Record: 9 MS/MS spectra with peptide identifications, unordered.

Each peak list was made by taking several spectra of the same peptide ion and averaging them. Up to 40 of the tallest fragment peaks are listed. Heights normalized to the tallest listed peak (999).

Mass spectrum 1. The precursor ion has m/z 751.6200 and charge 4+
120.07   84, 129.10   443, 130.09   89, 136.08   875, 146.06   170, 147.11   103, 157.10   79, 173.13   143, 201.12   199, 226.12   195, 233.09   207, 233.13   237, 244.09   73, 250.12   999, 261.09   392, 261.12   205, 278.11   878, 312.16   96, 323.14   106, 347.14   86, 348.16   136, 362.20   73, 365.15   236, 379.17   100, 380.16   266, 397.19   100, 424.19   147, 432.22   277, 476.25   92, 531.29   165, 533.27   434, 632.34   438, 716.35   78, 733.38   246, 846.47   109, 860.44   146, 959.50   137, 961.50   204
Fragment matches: y1 +T (120.07), y3 +NK (362.20), y4 +N (476.25), y5 +G (533.27), y6 +V (632.34), y7 +T (733.38), y8 +L (846.47), y9 +D (961.50), b2 +NY (278.11), b3 +S (365.15), y7-17 (716.35), b2-17 (261.09), b3-18 (347.14), a2 (250.12), internal VG-28 (129.10), internal VG (157.10), internal TV-28 (173.13), internal TV (201.12), internal PY-28 (233.13), internal DQ (244.09), internal PY (261.12), internal YSP (348.16), internal PYY (424.19), Y immonium (136.08)
Sequence: NYSPYYNTIDDLKDQIVDLTVGNNKT [90%]
Modified residues: none
Protein match: Keratin, type I cytoskeletal 9 (KRT9, P35527)
Protein positions: 200-225

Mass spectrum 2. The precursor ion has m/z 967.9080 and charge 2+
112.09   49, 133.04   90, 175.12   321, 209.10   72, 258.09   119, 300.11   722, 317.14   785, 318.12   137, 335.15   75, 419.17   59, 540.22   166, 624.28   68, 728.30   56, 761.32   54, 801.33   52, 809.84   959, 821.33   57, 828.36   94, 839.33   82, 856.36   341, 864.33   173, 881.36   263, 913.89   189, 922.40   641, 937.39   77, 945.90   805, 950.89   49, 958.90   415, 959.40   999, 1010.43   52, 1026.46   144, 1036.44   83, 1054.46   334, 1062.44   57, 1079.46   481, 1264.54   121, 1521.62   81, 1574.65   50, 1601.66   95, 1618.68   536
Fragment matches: y1 +R (175.12), y2 +C[Carbamidomethyl] (335.15), y5 +STT (624.28), y7 +PC[Carbamidomethyl] (881.36), y9 +PT (1079.46), y11 +GQ (1264.54), y13 +PC[Carbamidomethyl] (1521.62), y13(2+) (761.32), y14 +P (1618.68), y14(2+) (809.84), b2 +C[Carbamidomethyl]R (317.14), b6 (728.30), b7 +Q (856.36), b9 +PT (1054.46), y2-17 (318.12), y3-17 (419.17), y7-17 (864.33), y9-17 (1062.44), y14-17 (1601.66), y14-17(2+) (801.33), b2-17 (300.11), b7-17 (839.33), b9-18 (1036.44), a1 (133.04), a7 (828.36), a9 (1026.46), precursor-18(2+) (958.90), precursor-17(2+) (959.40), internal PC[Carbamidomethyl] (258.09), internal PPC[Carbamidomethyl]GQ (540.22), R-17 immonium (112.09)
Sequence: C[Carbamidomethyl]RPPC[Carbamidomethyl]GQPTPC[Carbamidomethyl]STTC[Carbamidomethyl]R [99%]
Modified residues: carbamidomethylation on C1, carbamidomethylation on C5, carbamidomethylation on C11 and carbamidomethylation on C15

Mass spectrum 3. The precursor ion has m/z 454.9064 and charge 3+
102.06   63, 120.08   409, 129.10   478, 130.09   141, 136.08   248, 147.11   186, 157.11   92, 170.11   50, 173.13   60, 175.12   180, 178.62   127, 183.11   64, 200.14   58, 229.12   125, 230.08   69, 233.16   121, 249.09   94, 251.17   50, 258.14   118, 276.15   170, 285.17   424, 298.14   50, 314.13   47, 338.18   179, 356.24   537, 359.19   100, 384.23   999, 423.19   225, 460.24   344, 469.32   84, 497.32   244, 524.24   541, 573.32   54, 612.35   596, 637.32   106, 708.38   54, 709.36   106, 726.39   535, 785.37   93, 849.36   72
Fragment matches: y1 +K (147.11), y2 +E (276.15), y3 +M[Oxidation] (423.19), y4 +T (524.24), y5 +L (637.32), b2 +RQ (285.17), b3 +V (384.23), b4 +L (497.32), b5 +D (612.35), b6 +N (726.39), y1-18 (129.10), y1-17 (130.09), y2-18 (258.14), y3-64 (359.19), y4-64 (460.24), y5-64 (573.32), y7-17 (849.36), b6-18 (708.38), b6-17 (709.36), a3 (356.24), a4 (469.32), internal LD (229.12), internal DN (230.08), internal TM[Oxidation] (249.09), E immonium (102.06)
Sequence: RQVLDNLTM[Oxidation]EK [99%]
Modified residues: oxidation on M9
Protein match: Keratin, type I cytoskeletal 9 (KRT9, P35527)
Protein positions: 261-271

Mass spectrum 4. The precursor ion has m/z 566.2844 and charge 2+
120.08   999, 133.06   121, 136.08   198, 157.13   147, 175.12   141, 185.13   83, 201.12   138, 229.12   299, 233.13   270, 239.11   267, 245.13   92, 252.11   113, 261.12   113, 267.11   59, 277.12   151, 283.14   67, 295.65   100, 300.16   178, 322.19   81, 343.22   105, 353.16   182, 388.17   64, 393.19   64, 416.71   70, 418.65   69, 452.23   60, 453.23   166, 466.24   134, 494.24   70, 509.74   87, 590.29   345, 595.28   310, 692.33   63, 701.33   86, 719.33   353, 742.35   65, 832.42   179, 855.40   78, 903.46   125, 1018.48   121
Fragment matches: y1 +R (175.12), y2 +F (322.19), y3 +M (453.23), y4 +H (590.29), y4(2+) (295.65), y5 +E (719.33), y6 +L (832.42), y6(2+) (416.71), y7 +A (903.46), y7(2+) (452.23), y8 +D (1018.48), y8(2+) (509.74), b2 +LD (229.12), b3 +A (300.16), y5-18 (701.33), a2 (201.12), internal AL-28 (157.13), internal AL (185.13), internal EH-28 (239.11), internal EH (267.11), F immonium (120.08)
Sequence: LDALEHMFR [99%]
Modified residues: none
Protein match: Caspase-14 (CASP14, P31944)
Protein positions: 36-44

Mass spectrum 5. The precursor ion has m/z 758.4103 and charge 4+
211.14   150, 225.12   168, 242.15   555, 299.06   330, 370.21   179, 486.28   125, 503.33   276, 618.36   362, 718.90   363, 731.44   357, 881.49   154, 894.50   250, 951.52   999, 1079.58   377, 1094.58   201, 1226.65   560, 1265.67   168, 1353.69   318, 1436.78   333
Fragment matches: y4 (503.33), y5 +D (618.36), y6 +I (731.44), y7 +Y (894.50), y8 +G (951.52), y9 +Q (1079.58), y10 +F (1226.65), y12 +PI (1436.78), y12(2+) (718.90), y22(2+) (1265.67), b2 +LQ (242.15), b3 +Q (370.21), b2-17 (225.12), internal PI (211.14)
Sequence: LQQMNVGTRPINLEPIFQGYIDSLKR [90%]
Modified residues: none
Protein match: Keratin, type II cytoskeletal 2 epidermal (KRT2, P35908)
Protein positions: 213-238

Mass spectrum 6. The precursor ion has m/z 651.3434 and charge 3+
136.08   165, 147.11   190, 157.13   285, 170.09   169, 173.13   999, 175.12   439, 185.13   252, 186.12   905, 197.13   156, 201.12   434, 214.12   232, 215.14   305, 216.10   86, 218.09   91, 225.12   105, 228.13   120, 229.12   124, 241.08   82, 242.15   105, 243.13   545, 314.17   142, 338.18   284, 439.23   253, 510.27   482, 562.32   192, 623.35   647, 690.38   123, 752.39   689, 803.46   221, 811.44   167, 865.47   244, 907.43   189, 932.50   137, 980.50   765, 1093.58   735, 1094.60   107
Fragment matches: y1 +R (175.12), y2 +Y (338.18), y3 +T (439.23), y4 +A (510.27), y5 +I (623.35), y6 +E (752.39), y7 +I (865.47), y8 +D (980.50), y9 +L (1093.58), b2 +EV (229.12), a2 (201.12), internal IA-28 (157.13), internal IA (185.13), internal IE-28 (215.14), internal IE-18 (225.12), internal IE (243.13), internal EIA (314.17), Y immonium (136.08)
Sequence: EVMNSKLGLDIEIATYR [99%]
Modified residues: none

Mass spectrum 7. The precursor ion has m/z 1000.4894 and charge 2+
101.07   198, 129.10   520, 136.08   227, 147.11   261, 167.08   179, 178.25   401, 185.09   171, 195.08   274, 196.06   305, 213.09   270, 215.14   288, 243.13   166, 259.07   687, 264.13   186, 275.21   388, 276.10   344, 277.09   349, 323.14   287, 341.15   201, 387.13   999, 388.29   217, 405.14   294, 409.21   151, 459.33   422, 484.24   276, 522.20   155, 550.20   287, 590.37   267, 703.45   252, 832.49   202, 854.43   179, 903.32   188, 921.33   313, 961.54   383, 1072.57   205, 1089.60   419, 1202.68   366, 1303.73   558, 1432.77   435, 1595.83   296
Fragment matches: y1 +K (147.11), y2 +K (275.21), y3 +L (388.29), y4 +A (459.33), y5 +M (590.37), y6 +L (703.45), y7 +E (832.49), y8 +E (961.54), y9 +Q (1089.60), y10 +L (1202.68), y11 +T (1303.73), y12 +E (1432.77), y13 +Y (1595.83), b2 +EM[Oxidation] (277.09), b3 +Q (405.14), y1-18 (129.10), y9-17 (1072.57), b2-64 (213.09), b2-18 (259.07), b3-64 (341.15), b3-18 (387.13), b4-18 (550.20), internal TL (215.14), internal EL (243.13), internal M[Oxidation]Q (276.10), Q immonium (101.07), Y immonium (136.08)
Sequence: EM[Oxidation]QYETLQEELMALKK [99%]
Modified residues: oxidation on M2
Protein match: Keratin, type I cytoskeletal 9 (KRT9, P35527)
Protein positions: 275-290

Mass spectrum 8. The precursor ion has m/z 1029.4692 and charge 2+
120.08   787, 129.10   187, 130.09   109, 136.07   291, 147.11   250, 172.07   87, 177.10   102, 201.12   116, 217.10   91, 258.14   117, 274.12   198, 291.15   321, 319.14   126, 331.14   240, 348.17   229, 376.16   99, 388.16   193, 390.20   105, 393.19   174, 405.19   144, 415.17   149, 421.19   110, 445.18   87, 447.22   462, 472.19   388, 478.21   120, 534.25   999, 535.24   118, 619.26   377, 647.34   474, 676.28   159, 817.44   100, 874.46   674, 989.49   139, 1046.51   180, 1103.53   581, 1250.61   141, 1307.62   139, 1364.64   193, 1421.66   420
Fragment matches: y1 +K (147.11), y3 +NE (390.20), y4 +G (447.22), y5 +S (534.25), y6 +L (647.34), y8 +GL (817.44), y9 +G (874.46), y10 +D (989.49), y11 +G (1046.51), y12 +G (1103.53), y13 +F (1250.61), y14 +G (1307.62), y15 +G (1364.64), y16 +G (1421.66), b3 +GGG (172.07), b4 +F (319.14), b5 +G (376.16), y1-18 (129.10), y1-17 (130.09), y2-18 (258.14), b6-18 (415.17), b7-18 (472.19), b8-18 (619.26), b9-18 (676.28), a4 (291.15), a5 (348.17), internal LS (201.12), F immonium (120.08)
Sequence: GGGFGGGFGGGFGGDGGLLSGNEK [99%]
Modified residues: none
Protein match: Keratin, type I cytoskeletal 10 (KRT10, P13645)
Protein positions: 124-147

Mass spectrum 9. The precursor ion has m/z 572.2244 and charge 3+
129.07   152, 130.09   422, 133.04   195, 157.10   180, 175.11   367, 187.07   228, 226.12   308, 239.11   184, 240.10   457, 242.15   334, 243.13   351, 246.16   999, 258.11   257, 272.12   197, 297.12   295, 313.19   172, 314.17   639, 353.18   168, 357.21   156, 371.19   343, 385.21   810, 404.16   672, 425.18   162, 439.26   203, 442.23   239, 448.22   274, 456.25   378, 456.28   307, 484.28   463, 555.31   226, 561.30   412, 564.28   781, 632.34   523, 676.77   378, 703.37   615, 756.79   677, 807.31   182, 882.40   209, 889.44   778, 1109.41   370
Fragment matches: y3 +PQC[Carbamidomethyl] (404.16), y10(2+) (676.77), y11(2+) +C[Carbamidomethyl] (756.79), y12(2+) +T (807.31), y4-17(2+) (258.11), a2 (175.11), C(cam) immonium (133.04)
Sequence: TTC[Carbamidomethyl]C[Carbamidomethyl]RPSC[Carbamidomethyl]C[Carbamidomethyl]KPQC[Carbamidomethyl] [90%]
Modified residues: carbamidomethylation on C3, carbamidomethylation on C4, carbamidomethylation on C8, carbamidomethylation on C9 and carbamidomethylation on C13
Protein match: Keratin-associated protein 4-5 (KRTAP4-5, Q9BYR2)
Protein positions: 33-45

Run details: The origin of the sample is Homo sapiens. Which fragmentation method? HCD.